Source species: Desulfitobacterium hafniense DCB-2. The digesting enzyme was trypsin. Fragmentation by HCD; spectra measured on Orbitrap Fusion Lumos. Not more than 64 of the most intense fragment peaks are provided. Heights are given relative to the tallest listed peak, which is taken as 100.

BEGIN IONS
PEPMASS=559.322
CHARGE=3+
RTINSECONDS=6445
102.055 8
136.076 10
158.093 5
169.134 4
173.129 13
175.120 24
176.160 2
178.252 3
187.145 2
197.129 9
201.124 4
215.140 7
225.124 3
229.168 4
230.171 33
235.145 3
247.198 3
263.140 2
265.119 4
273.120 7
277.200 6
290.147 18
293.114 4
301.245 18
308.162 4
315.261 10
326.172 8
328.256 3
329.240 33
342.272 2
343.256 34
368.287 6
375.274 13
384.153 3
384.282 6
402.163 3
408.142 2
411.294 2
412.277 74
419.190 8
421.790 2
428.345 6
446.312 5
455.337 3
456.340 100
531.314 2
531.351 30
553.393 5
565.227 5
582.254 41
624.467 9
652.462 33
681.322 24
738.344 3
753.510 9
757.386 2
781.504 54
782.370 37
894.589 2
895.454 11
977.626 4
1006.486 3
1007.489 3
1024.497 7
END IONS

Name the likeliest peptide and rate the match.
{"[TMT6plex]-IIPVEITVYEDR": 0.99}

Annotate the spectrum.
102.055 [imm(E)] | 136.076 [imm(Y)] | 158.093 [y1-NH3] | 169.134 [internal PV-CO] | 173.129 [internal TV-CO] | 175.120 [y1] | 187.145 [internal IT-CO] | 197.129 [internal PV] | 201.124 [internal TV] | 215.140 [internal IT] | 230.171 [tag ion] | 235.145 [internal VY-CO] | 263.140 [internal VY] | 265.119 [internal YE-CO] | 273.120 [y2-NH3] | 290.147 [y2] | 293.114 [internal YE] | 308.162 [internal PVE-H2O] | 315.261 [a1] | 326.172 [internal PVE] | 343.256 [b1] | 402.163 [y3-NH3] | 408.142 [internal YED] | 419.190 [y3] | 428.345 [a2] | 456.340 [b2] | 553.393 [b3] | 565.227 [y4-NH3] | 582.254 [y4] | 624.467 [a4] | 652.462 [b4] | 681.322 [y5] | 753.510 [a5] | 781.504 [b5] | 782.370 [y6] | 894.589 [b6] | 895.454 [y7] | 977.626 [b7-H2O] | 1006.486 [y8-H2O] | 1007.489 [y8-H2O iso1] | 1024.497 [y8]

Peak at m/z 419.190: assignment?
m/z 419.190, ion y3, the last 3 residues (EDR), charge 1+.

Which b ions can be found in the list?
b1, b2, b3, b4, b5 and b6.

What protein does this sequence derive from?
Large ribosomal subunit protein uL11 (rplK, B8G1V0), residues 53 to 64.